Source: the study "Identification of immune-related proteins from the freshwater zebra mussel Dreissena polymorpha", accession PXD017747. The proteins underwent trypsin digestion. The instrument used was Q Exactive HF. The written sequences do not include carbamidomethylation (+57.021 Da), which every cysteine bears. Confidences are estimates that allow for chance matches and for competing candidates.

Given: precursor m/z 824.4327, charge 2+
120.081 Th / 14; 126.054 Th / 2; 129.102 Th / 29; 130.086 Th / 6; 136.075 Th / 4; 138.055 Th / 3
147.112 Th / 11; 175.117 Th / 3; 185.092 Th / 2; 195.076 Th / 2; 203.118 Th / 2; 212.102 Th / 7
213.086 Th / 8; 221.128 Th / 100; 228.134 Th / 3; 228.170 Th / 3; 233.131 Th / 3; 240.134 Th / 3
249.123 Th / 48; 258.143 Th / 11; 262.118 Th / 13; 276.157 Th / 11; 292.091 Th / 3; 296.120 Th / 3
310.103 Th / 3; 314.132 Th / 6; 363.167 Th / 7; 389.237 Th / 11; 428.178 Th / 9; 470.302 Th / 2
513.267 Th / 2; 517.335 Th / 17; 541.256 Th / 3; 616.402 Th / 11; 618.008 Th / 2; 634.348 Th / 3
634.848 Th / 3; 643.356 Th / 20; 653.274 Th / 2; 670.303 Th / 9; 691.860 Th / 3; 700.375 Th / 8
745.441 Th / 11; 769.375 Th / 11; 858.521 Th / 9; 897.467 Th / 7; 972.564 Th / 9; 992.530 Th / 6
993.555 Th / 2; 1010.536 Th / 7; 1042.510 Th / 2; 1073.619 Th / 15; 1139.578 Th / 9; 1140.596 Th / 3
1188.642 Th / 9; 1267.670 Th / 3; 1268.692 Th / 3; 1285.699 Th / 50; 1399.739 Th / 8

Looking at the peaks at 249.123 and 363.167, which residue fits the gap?
The spacing comes out at 114.044. That corresponds to asparagine (N), residue mass 114.043.

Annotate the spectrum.
y1: 147.112
y2: 276.157
y3: 389.237
y4: 517.335
y5: 616.402
y6: 745.441
y7: 858.521
y8: 972.564
y9: 1073.619
y10: 1188.642
y11: 1285.699
y11^2: 643.356
y12: 1399.739
y12^2: 700.375
b2: 249.123
b3: 363.167
y1-18: 129.102
y1-17: 130.086
y2-18: 258.143
y11-18: 1267.670
y11-17: 1268.692
y11-18^2: 634.348
y11-17^2: 634.848
y12-17^2: 691.860
a2: 221.128
int(PD-28): 185.092
int(NP): 212.102
int(PD): 213.086
int(NL): 228.134
int(VK): 228.170
int(FN): 262.118
int(PDT): 314.132
int(NPDT): 428.178
int(PDTNLE): 670.303
immonium F: 120.081

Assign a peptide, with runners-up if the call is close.
  TFNPDTNLEVKIEK, probability 99%

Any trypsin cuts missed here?
Yes, 1; the enzyme did not cut after K11.

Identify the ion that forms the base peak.
For m/z 221.128, the assignment is a2: the first 2 residues (TF), charge 1+, minus CO.